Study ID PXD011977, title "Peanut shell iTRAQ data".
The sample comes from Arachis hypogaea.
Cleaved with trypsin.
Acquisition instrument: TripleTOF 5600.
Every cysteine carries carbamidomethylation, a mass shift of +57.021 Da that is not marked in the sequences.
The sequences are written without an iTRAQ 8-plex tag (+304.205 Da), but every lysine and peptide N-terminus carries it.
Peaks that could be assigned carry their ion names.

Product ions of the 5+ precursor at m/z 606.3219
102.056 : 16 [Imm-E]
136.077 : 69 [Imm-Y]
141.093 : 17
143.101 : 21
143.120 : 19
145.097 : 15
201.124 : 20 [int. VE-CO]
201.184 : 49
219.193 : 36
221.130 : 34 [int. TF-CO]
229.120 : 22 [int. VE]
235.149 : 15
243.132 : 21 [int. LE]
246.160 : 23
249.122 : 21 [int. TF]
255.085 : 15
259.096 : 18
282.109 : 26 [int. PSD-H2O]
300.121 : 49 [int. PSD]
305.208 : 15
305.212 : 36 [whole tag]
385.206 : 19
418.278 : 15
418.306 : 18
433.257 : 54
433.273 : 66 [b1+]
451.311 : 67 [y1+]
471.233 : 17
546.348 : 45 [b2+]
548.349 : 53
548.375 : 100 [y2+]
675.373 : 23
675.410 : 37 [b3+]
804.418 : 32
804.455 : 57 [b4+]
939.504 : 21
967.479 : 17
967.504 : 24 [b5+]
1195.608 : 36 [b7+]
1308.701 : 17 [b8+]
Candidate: QLEEYVEIPSDIGITFNVQPK
ID confidence: good
Not ruled out: none found
Modifications: only the fixed ones | Chemical formula: C124[13C]14H219N31[15N]2O42 | Intensity explained: 60% | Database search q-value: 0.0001 | Measured neutral mass: 3026.573 Da